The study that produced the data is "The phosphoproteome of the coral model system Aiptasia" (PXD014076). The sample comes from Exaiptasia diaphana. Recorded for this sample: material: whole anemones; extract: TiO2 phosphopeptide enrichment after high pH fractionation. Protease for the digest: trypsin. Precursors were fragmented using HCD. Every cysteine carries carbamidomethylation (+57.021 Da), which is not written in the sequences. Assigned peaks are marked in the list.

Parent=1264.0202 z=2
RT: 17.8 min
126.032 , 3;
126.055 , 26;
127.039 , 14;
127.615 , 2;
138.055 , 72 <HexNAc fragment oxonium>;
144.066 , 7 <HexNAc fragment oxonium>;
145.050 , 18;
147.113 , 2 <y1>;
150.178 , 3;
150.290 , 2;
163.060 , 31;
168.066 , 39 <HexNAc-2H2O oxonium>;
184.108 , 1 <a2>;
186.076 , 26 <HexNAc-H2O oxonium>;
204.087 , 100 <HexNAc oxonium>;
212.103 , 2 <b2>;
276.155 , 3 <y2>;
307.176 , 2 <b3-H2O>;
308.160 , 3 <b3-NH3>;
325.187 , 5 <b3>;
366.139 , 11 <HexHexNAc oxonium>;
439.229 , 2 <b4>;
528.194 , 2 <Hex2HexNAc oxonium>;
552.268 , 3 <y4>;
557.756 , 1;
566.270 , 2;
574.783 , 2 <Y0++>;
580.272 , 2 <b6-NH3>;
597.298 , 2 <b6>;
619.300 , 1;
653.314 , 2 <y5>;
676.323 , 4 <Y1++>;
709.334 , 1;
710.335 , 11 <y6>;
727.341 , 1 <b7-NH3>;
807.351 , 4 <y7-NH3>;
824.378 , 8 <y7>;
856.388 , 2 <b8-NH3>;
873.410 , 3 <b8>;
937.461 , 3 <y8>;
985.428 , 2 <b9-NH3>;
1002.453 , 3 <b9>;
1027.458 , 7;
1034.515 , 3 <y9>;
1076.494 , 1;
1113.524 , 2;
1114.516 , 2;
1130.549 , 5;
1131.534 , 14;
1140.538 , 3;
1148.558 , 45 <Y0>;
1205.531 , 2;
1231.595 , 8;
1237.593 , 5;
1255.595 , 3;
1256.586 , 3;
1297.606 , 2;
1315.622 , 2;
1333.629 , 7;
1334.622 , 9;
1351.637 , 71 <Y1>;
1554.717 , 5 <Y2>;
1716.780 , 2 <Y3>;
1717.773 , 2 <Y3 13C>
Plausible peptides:
1) NPIN(HexNAc2Hex6)GTFEEK (prob. 0.90)
Molecular formula: C102H163N15O58; Cleavages seen: 8 of 9; Stretches of unproven order: F7-E8